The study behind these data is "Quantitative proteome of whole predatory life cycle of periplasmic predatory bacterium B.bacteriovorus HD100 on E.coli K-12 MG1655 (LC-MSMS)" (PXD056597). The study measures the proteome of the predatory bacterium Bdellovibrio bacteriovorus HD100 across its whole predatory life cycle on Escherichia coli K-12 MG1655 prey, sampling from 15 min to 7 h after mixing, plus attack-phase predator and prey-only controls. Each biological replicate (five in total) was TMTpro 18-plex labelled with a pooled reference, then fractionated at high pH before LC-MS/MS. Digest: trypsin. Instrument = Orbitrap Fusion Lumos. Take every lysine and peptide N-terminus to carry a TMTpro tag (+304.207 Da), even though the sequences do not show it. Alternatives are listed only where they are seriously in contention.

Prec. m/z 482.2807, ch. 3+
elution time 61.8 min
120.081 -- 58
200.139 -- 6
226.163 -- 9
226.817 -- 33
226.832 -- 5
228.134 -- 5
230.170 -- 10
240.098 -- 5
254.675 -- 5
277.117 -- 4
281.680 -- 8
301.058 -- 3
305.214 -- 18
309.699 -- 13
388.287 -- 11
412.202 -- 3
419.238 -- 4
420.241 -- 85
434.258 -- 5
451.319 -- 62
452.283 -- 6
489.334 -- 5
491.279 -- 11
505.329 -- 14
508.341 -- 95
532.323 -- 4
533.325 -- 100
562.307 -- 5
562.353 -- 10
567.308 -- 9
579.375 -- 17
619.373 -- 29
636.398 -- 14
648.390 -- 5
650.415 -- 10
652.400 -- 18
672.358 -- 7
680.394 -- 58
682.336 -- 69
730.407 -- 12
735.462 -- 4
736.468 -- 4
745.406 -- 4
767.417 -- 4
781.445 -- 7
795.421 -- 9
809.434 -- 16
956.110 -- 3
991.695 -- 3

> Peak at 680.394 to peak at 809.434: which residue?
The step is 129.040; glutamate (E) has residue mass 129.043 and matches it.

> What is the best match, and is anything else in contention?
DLFEQGK [good]

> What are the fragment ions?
[(120.081, "immonium F"), (226.163, "y1^2"), (254.675, "y2^2"), (277.117, "internal FE"), (305.214, "whole tag"), (420.241, "b1"), (451.319, "y1"), (505.329, "a2"), (508.341, "y2"), (533.325, "b2"), (619.373, "y3-17"), (636.398, "y3"), (652.400, "a3"), (680.394, "b3"), (781.445, "a4"), (809.434, "b4")]

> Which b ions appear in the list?
b1, b2, b3 and b4.